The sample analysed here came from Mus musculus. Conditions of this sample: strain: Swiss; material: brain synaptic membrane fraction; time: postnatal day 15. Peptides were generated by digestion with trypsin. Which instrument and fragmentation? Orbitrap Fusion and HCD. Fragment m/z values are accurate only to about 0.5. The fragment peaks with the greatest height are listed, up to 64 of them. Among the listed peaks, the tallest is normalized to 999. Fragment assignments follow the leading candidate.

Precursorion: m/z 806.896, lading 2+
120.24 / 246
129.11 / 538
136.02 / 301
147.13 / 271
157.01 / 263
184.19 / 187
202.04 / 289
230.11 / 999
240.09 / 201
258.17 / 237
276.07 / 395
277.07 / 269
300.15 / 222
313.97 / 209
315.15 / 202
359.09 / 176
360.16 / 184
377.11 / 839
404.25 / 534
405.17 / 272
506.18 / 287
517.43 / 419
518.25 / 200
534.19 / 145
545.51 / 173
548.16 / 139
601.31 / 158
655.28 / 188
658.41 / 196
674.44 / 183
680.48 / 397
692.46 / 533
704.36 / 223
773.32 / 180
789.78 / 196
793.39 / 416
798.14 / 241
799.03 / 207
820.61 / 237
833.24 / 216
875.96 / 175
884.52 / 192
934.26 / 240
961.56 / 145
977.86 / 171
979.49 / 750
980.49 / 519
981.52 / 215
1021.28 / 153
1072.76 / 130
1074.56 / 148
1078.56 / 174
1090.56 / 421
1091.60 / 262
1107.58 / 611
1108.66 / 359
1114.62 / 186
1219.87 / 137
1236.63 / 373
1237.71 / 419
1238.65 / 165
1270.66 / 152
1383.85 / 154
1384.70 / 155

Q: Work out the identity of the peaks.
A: 147.13 -> y1 +K; 276.07 -> y2 +E; 404.25 -> y3 +K; 517.43 -> y4 +L; 680.48 -> y5 +Y; 793.39 -> y6 +L; 979.49 -> y8 +GE; 1107.58 -> y9 +Q; 1236.63 -> y10 +E; 1383.85 -> y11 +F; 692.46 -> y11²⁺; 230.11 -> b2 +ND; 377.11 -> b3 +F; 506.18 -> b4 +E; 129.11 -> y1-H2O; 258.17 -> y2-H2O; 961.56 -> y8-H2O; 1090.56 -> y9-NH3; 359.09 -> b3-H2O; 360.16 -> b3-NH3; 202.04 -> a2; 798.14 -> precursor-H2O²⁺; 136.02 -> immonium Y; 980.49 -> y8 M+1; 1091.60 -> y9-NH3 M+1; 1108.66 -> y9 M+1; 1384.70 -> y11 M+1

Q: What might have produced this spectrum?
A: NDFEQGELYLKEK (0.99)

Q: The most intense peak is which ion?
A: The peak at m/z 230.11 is assigned to b2, which represents the first 2 residues (ND), charge 1+.

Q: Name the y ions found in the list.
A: y1, y2, y3, y4, y5, y6, y8, y9, y10 and y11.

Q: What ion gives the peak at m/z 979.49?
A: Identity of m/z 979.49: y8 - the last 8 residues (GELYLKEK), charge 1+.